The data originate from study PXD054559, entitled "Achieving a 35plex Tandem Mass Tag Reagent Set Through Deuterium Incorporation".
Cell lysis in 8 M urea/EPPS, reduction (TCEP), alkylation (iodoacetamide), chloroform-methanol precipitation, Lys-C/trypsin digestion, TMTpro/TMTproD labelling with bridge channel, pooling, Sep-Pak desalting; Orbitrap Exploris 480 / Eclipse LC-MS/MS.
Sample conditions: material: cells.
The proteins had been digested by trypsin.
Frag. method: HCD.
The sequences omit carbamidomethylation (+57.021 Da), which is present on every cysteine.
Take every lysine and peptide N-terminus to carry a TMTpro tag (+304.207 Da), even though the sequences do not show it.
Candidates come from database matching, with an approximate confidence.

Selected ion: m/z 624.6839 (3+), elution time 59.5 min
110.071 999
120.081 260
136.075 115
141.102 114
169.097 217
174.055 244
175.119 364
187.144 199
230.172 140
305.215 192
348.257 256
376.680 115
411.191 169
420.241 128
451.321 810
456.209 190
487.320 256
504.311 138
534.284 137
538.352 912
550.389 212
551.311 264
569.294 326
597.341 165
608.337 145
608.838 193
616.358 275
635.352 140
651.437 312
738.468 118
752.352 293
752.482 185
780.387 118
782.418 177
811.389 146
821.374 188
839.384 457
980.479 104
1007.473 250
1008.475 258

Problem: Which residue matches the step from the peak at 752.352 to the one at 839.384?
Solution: Observed difference: 87.032. Matching residue: serine (S). Residue mass: 87.032.

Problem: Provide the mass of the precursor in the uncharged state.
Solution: 1871.030 Da, which is the difference m/z − 1.00728 multiplied by 3.

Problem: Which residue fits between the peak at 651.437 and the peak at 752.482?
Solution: Observed difference: 101.045. Matching residue: threonine (T). Residue mass: 101.048.

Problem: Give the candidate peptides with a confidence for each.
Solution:
1. DNW[Dioxidation]SPALTISK (0.90)

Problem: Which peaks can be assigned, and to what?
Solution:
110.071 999 none
120.081 260 none
136.075 115 none
141.102 114 none
169.097 217 none
174.055 244 none
175.119 364 none
187.144 199 none
230.172 140 none
305.215 192 whole tag
348.257 256 none
376.680 115 none
411.191 169 none
420.241 128 b1
451.321 810 y1
456.209 190 none
487.320 256 none
504.311 138 none
534.284 137 b2
538.352 912 y2
550.389 212 none
551.311 264 none
569.294 326 none
597.341 165 none
608.337 145 none
608.838 193 none
616.358 275 none
635.352 140 none
651.437 312 y3
738.468 118 none
752.352 293 b3
752.482 185 y4
780.387 118 none
782.418 177 none
811.389 146 a4
821.374 188 b4-H2O
839.384 457 b4
980.479 104 none
1007.473 250 b6
1008.475 258 b6 isotope

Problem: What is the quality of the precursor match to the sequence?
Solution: By calculation the m/z is 624.6835, which means an error of +0.7 ppm.

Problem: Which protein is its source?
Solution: Ubiquitin-conjugating enzyme E2 E1 (UBE2E1, P51965), residues 137 to 147 (other genes whose proteins hold it: 2).